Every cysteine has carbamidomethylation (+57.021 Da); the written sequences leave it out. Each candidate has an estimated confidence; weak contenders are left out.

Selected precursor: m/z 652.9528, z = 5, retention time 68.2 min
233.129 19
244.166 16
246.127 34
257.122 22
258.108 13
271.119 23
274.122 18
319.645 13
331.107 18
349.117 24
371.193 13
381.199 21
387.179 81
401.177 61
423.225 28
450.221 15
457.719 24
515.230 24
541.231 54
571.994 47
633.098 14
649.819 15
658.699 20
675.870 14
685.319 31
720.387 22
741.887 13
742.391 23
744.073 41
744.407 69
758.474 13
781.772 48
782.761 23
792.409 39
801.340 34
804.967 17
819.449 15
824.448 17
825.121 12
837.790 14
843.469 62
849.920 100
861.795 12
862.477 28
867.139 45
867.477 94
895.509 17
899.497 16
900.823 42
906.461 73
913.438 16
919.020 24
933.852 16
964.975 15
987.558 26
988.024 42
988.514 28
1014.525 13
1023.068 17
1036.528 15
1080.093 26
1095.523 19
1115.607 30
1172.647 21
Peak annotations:
804.967	y14++
862.477	y15++ +D
919.020	y16++ +I
987.558	y17++ +H
658.699	y17+++
1023.068	y18++ +A
1080.093	y19++ +N
720.387	y19+++
1115.607	y20++ +A
744.073	y20+++
781.772	y21+++ +L
824.448	y22+++ +Q
843.469	y23+++ +G
867.139	y24+++ +A
900.823	y25+++ +T
933.852	y26+++ +V
349.117	b3+ +TSC
331.107	b3-H2O+
744.407	y20+++ isotope
867.477	y24+++ isotope
Match: TSCIVTAGQLANAHIDYTSRPAIVFRISAK
Conf.: 90%
Modified residues: only the fixed ones; Elemental formula: C143H234N42O43S; Precursor error: +4.3 ppm; Share of listed intensity explained: 37%; Bonds covered: 14 of 29

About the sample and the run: Sample from Homo sapiens. The sample: strain: U2OS; treatment: hydroxyurea; time: 24 h; extract: His10-SUMO-2 conjugate purification (denaturing). Protease used: trypsin. The technique used to fragment the peptides was HCD.